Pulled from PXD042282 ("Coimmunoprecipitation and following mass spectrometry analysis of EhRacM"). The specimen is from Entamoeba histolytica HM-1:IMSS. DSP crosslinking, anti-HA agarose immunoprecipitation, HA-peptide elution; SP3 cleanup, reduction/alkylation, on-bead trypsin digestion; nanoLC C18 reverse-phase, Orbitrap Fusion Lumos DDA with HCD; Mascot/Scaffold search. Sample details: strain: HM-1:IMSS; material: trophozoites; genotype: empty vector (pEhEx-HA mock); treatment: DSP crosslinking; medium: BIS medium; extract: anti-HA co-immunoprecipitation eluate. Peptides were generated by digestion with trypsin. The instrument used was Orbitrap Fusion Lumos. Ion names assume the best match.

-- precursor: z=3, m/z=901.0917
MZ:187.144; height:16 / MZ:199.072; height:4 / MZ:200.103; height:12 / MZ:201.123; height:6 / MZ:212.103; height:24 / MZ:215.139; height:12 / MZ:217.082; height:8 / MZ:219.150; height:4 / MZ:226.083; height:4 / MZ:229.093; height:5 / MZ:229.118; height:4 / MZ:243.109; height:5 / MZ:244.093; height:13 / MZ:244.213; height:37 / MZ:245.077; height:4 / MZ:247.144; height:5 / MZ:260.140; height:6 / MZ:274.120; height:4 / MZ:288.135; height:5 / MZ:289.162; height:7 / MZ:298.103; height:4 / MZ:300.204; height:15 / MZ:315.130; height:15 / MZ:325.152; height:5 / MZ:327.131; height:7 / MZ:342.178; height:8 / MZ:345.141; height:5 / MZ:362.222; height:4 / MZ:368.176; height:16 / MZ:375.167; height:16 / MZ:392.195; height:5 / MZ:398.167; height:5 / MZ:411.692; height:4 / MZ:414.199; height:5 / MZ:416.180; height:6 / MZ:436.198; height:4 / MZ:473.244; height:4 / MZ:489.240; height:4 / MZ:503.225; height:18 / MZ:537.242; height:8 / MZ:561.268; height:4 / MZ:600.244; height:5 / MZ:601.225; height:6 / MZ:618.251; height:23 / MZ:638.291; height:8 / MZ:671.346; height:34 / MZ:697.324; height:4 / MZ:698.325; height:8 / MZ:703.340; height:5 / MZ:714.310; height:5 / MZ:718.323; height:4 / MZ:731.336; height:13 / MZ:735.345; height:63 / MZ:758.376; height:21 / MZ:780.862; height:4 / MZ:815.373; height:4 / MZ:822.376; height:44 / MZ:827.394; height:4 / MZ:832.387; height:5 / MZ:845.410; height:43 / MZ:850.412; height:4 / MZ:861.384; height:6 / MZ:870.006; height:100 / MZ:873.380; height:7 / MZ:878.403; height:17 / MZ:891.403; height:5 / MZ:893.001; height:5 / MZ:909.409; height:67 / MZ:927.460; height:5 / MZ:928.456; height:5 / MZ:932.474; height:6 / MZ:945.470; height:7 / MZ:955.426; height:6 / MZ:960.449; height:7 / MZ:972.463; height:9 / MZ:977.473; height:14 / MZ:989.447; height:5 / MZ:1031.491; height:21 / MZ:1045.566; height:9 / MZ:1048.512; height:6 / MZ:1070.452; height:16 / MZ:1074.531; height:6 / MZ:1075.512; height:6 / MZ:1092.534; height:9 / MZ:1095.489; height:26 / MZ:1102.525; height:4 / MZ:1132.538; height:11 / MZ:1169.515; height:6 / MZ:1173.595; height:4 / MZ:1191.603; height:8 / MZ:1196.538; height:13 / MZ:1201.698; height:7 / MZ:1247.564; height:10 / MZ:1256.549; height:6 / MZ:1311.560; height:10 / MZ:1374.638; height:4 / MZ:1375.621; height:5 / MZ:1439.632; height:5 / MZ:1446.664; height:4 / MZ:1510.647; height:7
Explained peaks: 289.162: y2+ +NR; 436.198: y3+ +M[+15.9949]; 537.242: y4+ +T; 638.291: y5+ +T; 735.345: y6+ +P; 368.176: y6++; 822.376: y7+ +S; 411.692: y7++; 909.409: y8+ +S; 1095.489: y9+ +W; 1196.538: y10+ +T; 1311.560: y11+ +D; 1439.632: y12+ +Q; 1510.647: y13+ +A; 215.139: b2+ +LT; 832.387: b7+; 945.470: b8+ +L; 1092.534: b9+ +F; 1191.603: b10+ +V; 473.244: y4-CH4SO+; 671.346: y6-CH4SO+; 718.323: y6-NH3+; 758.376: y7-CH4SO+; 845.410: y8-CH4SO+; 891.403: y8-H2O+; 1031.491: y9-CH4SO+; 1132.538: y10-CH4SO+; 1247.564: y11-CH4SO+; 1375.621: y12-CH4SO+; 1446.664: y13-CH4SO+; 927.460: b8-H2O+; 1074.531: b9-H2O+; 1075.512: b9-NH3+; 1173.595: b10-H2O+; 187.144: a2+; 315.130: internal AQD; 327.131: internal QDT-H2O; 345.141: internal QDT; 375.167: internal PNY; 414.199: internal VAQD; 416.180: internal AQDT; 503.225: internal PNYQ; 618.251: internal PNYQD; 731.336: internal PNYQDL; 928.456: b8-H2O+ isotope
Proposed peptide: LTPNYQDLFVAQDTWSSPTTM[+15.9949]NR 99%
Monoisotopic mass: 2700.2490 Da
Taxon: Entamoeba histolytica
Observed mass: 2700.253 Da
Order not shown by the fragments: L1-T2, P3-D7, N22-R23